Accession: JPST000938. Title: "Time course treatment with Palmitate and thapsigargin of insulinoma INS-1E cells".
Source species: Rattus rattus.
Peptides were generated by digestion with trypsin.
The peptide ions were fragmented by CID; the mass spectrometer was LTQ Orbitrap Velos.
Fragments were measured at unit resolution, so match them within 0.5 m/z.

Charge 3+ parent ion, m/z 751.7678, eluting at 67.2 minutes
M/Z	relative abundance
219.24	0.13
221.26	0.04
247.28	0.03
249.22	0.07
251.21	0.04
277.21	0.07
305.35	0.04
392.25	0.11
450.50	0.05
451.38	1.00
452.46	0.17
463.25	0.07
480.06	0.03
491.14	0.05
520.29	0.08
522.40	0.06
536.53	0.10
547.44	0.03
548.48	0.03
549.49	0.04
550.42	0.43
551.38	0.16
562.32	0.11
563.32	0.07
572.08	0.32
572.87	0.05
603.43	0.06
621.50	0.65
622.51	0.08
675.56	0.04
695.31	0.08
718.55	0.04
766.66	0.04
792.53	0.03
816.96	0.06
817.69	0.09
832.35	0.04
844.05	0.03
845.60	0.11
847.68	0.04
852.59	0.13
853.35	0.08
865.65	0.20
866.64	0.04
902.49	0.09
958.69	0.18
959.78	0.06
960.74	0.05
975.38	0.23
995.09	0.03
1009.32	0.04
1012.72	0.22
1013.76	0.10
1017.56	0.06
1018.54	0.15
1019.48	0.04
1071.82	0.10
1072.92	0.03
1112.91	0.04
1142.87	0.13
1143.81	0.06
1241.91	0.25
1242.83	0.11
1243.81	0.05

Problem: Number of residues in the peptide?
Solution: A total of 15 residues.

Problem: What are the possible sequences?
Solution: {"[iTRAQ8plex]-TNPDLLLAVFEDAVK[iTRAQ8plex]": "99%"}

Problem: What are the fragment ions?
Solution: 451.38 y1 | 452.46 y1 13C | 520.29 b2 | 536.53 b7^2 | 547.44 y7-18^2 | 550.42 y2 | 551.38 y2 13C | 572.08 b8^2 | 621.50 y3 or b9^2 | 695.31 b10^2 | 718.55 y4-18 | 845.60 b5 | 847.68 y5-18 | 852.59 b13^2 | 865.65 y5 | 866.64 y5 13C | 902.49 b14^2 | 958.69 b6 | 959.78 b6 13C | 1012.72 y6 | 1013.76 y6 13C | 1071.82 b7 | 1072.92 b7 13C | 1142.87 b8 | 1143.81 b8 13C | 1241.91 b9 | 1242.83 b9 13C